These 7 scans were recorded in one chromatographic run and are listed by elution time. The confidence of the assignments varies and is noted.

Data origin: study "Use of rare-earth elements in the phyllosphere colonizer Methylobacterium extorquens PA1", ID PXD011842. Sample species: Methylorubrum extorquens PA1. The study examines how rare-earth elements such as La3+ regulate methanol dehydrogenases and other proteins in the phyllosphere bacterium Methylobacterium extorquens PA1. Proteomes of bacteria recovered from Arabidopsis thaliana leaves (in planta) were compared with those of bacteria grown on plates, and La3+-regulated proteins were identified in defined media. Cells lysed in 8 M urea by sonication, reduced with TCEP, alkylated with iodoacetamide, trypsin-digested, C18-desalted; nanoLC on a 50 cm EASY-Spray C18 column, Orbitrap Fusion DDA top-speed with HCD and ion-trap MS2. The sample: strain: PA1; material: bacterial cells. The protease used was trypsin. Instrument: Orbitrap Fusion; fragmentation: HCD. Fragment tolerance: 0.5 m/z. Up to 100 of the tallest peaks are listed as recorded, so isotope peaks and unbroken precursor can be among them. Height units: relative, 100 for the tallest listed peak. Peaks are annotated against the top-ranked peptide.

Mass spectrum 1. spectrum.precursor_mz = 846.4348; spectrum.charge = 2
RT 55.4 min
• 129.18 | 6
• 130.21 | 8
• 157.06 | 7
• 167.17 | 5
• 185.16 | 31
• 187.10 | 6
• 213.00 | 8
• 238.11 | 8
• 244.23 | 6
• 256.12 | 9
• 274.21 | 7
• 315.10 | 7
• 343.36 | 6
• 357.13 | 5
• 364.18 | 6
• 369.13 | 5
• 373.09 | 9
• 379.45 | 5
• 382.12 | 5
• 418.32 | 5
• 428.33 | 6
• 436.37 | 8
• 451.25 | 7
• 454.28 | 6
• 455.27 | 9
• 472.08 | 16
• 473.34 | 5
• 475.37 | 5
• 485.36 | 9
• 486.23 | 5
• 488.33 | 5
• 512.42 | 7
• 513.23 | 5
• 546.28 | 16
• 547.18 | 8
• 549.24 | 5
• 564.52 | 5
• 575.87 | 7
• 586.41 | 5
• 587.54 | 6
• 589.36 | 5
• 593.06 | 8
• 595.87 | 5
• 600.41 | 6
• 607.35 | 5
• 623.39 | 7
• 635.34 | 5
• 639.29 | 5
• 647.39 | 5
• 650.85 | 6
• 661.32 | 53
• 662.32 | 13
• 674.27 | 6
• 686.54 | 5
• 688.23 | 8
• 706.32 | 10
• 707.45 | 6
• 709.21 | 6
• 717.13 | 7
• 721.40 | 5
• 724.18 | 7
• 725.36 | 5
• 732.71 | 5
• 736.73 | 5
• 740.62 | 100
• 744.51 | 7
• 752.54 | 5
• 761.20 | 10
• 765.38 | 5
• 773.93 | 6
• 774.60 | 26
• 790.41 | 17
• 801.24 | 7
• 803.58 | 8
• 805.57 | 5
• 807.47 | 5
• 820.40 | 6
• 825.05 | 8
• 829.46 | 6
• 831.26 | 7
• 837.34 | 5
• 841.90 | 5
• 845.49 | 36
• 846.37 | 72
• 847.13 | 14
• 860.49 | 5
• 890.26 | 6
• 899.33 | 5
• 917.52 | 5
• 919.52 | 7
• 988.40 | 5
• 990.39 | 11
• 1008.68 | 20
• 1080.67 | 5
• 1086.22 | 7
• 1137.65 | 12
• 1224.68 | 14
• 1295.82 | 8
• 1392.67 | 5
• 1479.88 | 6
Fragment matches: 274.21: y2+ | 475.37: y4+ | 546.28: y5+ | 661.32: y6+ | 774.60: y7+ | 1008.68: y9+ | 1137.65: y10+ | 1224.68: y11+ | 1295.82: y12+ | 1479.88: y14+ | 740.62: y14++ | 213.00: b2+ | 256.12: y2-H2O+ | 829.46: b8-H2O+ | 185.16: a2+ | 662.32: y6+ 13C
Proposed sequence: IVPSASEYAIN(deam)ASNVR, 95%
Mods: deamidation on N11
Bonds covered: 10 of 15

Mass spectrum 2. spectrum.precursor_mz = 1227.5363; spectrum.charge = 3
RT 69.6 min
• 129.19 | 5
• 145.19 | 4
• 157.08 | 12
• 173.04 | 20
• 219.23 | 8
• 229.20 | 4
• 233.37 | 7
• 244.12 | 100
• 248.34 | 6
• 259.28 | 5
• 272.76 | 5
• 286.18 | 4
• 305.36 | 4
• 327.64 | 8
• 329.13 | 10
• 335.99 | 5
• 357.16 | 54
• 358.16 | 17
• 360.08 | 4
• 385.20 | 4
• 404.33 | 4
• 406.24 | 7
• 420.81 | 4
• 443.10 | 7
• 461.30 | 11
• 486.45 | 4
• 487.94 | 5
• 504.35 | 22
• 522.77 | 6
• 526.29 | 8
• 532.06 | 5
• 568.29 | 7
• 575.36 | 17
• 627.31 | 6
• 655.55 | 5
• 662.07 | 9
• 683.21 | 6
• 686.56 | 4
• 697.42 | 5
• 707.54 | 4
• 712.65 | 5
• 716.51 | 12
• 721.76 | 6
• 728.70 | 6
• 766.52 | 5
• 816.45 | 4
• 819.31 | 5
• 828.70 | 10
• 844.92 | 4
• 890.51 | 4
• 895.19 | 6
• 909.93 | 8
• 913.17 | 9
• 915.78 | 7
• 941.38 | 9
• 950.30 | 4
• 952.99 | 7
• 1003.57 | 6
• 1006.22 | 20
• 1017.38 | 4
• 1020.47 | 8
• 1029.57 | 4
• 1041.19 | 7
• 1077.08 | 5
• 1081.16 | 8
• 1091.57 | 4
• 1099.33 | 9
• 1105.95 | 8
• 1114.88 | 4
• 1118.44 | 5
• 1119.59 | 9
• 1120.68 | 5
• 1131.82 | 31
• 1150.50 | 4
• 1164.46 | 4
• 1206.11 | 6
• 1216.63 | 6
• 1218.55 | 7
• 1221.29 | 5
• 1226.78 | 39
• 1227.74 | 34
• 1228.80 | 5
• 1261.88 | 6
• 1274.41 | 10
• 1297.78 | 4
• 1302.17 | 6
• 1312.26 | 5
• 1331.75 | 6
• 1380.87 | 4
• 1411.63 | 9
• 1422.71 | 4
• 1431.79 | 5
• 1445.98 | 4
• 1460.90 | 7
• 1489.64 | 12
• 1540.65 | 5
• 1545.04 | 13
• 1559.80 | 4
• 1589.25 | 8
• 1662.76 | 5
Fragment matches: 461.30: y5+ | 716.51: y15++ | 1559.80: y16+ | 952.99: y19++ | 1081.16: y23++ | 1131.82: y24++ | 1216.63: y26++ | 1274.41: y27++ | 1589.25: y33++ | 1662.76: y34++ | 173.04: b1+ | 244.12: b2+ | 357.16: b3+ | 504.35: b4+ | 575.36: b5+ | 819.31: b7+ | 145.19: a1+ | 329.13: a3+ or y4-NH3+ | 1545.04: y32-H2O++ or y32-NH3++ | 358.16: b3+ 13C
Proposed sequence: (carb)-EALFAEDDEADAVTGGAATDEKPSESNNEAAADKAAG, 40%

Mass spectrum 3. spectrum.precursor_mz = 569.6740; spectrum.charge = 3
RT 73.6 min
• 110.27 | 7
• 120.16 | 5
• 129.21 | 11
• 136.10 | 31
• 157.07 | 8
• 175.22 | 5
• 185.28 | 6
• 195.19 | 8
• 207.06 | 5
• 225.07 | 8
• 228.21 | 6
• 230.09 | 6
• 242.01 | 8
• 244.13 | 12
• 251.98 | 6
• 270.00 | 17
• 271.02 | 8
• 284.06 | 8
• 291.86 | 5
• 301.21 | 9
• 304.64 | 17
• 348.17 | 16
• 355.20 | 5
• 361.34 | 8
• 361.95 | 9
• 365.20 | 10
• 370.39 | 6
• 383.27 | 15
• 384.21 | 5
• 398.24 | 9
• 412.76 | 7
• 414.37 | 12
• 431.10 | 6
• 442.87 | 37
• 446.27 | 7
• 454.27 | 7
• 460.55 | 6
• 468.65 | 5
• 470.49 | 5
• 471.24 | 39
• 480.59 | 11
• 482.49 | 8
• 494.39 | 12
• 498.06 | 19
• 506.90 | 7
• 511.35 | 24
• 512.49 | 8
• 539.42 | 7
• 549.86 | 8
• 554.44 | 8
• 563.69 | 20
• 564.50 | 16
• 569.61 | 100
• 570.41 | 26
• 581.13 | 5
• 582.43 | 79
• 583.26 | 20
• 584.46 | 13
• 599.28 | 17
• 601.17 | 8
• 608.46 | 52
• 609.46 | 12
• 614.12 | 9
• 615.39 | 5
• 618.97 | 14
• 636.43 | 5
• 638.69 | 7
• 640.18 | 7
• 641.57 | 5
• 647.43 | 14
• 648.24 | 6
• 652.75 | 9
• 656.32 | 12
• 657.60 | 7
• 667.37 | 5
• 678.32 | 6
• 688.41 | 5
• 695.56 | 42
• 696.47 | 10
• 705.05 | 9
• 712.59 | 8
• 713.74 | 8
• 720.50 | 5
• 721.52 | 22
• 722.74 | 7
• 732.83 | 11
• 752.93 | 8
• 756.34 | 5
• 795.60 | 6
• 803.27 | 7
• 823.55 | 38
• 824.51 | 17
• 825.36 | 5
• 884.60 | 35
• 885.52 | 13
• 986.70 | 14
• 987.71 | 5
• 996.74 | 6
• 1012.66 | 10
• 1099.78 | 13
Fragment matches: 244.13: y2+ | 301.21: y3+ | 414.37: y4+ | 471.24: y5+ | 608.46: y6+ | 721.52: y7+ | 361.34: y7++ | 884.60: y8+ | 442.87: y8++ | 1012.66: y9+ | 506.90: y9++ | 705.05: y13++ | 398.24: b3+ | 511.35: b4+ | 582.43: b5+ | 291.86: b5++ | 695.56: b6+ | 823.55: b7+ | 986.70: b8+ | 1099.78: b9+ | 618.97: b10++ | 647.43: b11++ | 732.83: b13++ | 129.21: y1-H2O+ | 370.39: a3+ | 554.44: a5+ or y10-H2O++ | 110.27: imm(H) | 136.10: imm(Y) | 512.49: b4+ 13C | 583.26: b5+ 13C | 609.46: y6+ 13C | 696.47: b6+ 13C | 824.51: b7+ 13C | 885.52: y8+ 13C | 987.71: b8+ 13C
Proposed sequence: (carb)-RVVIALQYIHGIGPK, 40%

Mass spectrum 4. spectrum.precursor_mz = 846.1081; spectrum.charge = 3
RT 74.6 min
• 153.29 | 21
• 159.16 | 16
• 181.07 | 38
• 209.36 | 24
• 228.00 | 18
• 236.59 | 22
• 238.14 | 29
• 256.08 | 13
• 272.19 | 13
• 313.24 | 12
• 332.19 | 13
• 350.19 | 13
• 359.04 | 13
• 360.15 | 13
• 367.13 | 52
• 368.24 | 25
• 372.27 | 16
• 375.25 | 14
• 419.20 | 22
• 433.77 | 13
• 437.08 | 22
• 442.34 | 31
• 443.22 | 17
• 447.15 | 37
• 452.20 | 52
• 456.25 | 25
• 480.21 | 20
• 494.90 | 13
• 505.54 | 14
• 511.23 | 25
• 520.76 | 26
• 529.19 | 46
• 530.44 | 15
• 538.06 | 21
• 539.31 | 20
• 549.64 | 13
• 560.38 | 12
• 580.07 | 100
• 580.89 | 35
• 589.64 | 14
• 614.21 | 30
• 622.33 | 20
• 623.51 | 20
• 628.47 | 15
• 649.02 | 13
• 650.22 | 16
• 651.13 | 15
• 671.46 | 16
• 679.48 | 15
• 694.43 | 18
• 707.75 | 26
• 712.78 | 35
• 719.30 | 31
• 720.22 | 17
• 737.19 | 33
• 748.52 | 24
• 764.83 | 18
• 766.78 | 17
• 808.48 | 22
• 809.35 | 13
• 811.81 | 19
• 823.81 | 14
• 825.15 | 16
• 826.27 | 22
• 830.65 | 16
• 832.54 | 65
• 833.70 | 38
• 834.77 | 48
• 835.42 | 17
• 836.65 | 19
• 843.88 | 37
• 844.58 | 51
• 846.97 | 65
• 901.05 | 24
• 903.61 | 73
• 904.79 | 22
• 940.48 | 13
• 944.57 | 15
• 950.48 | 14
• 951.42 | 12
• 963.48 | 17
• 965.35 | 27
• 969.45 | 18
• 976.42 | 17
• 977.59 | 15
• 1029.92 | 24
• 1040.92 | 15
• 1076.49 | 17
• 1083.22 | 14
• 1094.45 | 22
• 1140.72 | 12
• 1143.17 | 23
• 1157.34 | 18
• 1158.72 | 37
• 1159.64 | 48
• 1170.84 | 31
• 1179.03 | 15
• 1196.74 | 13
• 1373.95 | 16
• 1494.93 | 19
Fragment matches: 332.19: y3+ | 447.15: y4+ | 560.38: y5+ | 903.61: y8+ | 1158.72: y11+ | 580.07: y11++ | 766.78: y15++ | 843.88: y17++ | 1143.17: y23++ | 1179.03: y24++ | 181.07: b1+ | 367.13: b3+ | 480.21: b4+ | 650.22: b6+ | 737.19: b7+ | 1140.72: y11-H2O+ | 719.30: b7-H2O+ | 452.20: y8++ or a4+ | 720.22: b7-H2O+ 13C | 904.79: y8+ 13C
Proposed sequence: (carb)-HADIGISLPGTGESPSAPVFIDGKK, 85%
Mods: carbamylation on the N-terminus
Bonds covered: 13 of 24

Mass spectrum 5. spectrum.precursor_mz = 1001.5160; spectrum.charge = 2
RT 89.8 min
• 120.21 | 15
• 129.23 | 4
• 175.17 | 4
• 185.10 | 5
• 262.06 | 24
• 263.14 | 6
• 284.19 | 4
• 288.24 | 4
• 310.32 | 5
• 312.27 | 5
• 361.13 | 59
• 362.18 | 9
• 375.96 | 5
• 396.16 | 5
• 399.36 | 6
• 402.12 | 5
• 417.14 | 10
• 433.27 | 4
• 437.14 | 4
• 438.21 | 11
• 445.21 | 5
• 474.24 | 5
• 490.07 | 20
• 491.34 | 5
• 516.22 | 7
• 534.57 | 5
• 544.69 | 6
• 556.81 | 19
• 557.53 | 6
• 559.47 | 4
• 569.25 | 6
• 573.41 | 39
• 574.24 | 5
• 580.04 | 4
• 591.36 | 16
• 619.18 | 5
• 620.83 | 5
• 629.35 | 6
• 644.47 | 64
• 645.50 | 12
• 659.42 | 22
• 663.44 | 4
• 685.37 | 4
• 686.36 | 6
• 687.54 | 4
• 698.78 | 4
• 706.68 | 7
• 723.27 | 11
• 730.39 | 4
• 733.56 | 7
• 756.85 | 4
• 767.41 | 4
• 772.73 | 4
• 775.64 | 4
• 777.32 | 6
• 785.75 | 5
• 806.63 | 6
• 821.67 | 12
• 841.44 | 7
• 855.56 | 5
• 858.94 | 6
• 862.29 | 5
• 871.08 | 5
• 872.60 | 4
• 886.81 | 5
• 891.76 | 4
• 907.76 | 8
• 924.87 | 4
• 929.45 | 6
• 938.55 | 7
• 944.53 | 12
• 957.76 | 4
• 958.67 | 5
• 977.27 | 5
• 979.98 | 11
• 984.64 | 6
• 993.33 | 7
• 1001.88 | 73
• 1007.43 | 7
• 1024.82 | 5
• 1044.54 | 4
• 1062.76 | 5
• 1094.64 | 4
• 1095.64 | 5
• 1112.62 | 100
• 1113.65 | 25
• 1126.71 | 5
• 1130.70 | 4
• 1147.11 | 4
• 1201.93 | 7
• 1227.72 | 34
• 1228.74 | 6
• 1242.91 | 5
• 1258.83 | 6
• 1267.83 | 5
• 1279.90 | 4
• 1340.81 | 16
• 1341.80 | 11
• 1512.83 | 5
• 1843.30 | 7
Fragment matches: 175.17: y1+ | 402.12: y3+ | 659.42: y6+ | 1112.62: y10+ | 556.81: y10++ | 1227.72: y11+ | 1340.81: y12+ | 821.67: y15++ | 871.08: y16++ | 944.53: y17++ | 262.06: b2+ | 361.13: b3+ | 490.07: b4+ | 591.36: b5+ | 1094.64: y10-H2O+ | 1095.64: y10-NH3+ | 573.41: b5-H2O+ | 644.47: b6-H2O+ | 120.21: imm(F) | 362.18: b3+ 13C | 574.24: b5-H2O+ 13C | 645.50: b6-H2O+ 13C | 1113.65: y10+ 13C | 1228.74: y11+ 13C | 1341.80: y12+ 13C
Proposed sequence: (carb)-AFVETALDPENLDAAVKR, 90%
Mods: carbamylation on the N-terminus
Bonds covered: 11 of 17

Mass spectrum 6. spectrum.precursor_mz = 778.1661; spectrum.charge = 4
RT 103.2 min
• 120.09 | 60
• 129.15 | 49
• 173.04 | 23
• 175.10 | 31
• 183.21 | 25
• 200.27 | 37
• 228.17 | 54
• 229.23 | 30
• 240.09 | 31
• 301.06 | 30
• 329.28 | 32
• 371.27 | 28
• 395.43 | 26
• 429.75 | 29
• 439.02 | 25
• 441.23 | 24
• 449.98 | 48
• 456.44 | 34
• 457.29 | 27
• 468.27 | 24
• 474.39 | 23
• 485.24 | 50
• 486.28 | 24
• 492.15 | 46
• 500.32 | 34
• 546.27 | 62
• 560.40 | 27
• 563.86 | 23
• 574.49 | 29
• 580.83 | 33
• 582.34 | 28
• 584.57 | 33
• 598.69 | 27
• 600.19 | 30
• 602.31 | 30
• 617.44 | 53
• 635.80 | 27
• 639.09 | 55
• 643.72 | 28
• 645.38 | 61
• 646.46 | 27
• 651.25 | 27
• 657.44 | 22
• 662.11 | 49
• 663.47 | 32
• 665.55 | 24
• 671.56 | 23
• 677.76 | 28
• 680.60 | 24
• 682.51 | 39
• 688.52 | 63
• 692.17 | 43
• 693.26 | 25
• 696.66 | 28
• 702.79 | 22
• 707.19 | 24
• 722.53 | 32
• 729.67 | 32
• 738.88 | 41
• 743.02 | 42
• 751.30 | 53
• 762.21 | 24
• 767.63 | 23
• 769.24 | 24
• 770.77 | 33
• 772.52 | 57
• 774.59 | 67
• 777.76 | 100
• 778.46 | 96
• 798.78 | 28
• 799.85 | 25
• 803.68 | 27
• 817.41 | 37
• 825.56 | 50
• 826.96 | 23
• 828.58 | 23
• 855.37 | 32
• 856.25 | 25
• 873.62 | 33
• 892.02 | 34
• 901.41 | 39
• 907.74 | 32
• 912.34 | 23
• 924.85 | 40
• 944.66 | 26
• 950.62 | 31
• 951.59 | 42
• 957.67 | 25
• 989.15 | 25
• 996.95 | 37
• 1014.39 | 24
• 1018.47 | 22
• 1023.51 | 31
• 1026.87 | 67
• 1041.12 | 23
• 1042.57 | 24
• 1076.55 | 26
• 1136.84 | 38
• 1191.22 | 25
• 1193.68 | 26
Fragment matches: 546.27: y4+ | 617.44: y5+ | 688.52: y6+ | 817.41: y7+ | 228.17: b2+ | 825.56: b8+ | 762.21: b15++ | 912.34: b18++ | 1026.87: b21++ | 200.27: a2+
Proposed sequence: QVGSLIVQVLDGIAEKGDGGDAAVEAAVKEK(carb), 30% or QVGSLIVQVLDGIAEKGDGGDAAVEAAVK(carb)EK, 10%
Too few site-determining ions to place the modification firmly.

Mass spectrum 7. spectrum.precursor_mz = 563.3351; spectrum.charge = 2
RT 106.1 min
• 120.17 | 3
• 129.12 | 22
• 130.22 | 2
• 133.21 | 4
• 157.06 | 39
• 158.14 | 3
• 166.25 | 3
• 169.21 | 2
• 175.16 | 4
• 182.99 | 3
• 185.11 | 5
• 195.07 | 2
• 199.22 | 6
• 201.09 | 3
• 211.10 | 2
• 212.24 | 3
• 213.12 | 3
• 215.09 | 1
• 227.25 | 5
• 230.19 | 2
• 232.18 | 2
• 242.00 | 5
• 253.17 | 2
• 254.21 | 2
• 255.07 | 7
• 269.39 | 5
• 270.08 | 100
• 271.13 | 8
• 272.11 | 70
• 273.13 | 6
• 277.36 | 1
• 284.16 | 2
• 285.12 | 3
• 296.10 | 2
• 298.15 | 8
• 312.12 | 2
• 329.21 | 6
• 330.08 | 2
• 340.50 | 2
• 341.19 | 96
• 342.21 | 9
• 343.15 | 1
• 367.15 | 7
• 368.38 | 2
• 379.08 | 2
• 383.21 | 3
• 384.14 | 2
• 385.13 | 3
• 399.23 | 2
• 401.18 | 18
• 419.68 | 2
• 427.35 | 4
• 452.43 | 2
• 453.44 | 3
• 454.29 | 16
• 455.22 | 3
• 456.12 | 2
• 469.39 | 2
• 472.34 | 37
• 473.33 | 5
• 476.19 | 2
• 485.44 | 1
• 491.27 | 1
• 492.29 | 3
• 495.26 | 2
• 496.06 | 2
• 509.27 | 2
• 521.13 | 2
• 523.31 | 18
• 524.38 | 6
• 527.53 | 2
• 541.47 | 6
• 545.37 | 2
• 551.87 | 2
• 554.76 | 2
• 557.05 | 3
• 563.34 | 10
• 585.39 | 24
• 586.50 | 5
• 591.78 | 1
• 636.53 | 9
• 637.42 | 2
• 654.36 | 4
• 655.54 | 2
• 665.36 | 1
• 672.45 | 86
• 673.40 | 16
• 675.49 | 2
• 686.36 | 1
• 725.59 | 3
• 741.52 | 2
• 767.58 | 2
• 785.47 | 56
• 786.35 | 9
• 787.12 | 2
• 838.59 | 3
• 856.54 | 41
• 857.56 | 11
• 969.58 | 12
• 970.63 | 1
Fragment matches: 175.16: y1+ | 272.11: y2+ | 401.18: y3+ | 472.34: y4+ | 585.39: y5+ | 672.45: y6+ | 785.47: y7+ | 856.54: y8+ | 969.58: y9+ | 157.06: b1+ | 270.08: b2+ | 341.19: b3+ | 454.29: b4+ | 541.47: b5+ | 725.59: b7+ | 254.21: y2-H2O+ | 383.21: y3-H2O+ | 523.31: b5-H2O+ | 636.53: b6-H2O+ | 129.12: a1+ | 473.33: y4+ 13C | 524.38: b5-H2O+ 13C | 586.50: y5+ 13C | 637.42: b6-H2O+ 13C | 673.40: y6+ 13C | 786.35: y7+ 13C | 857.56: y8+ 13C | 970.63: y9+ 13C
Proposed sequence: (carb)-LLALSLAEPR, 90%
Mods: carbamylation on the N-terminus
Bonds covered: 9 of 9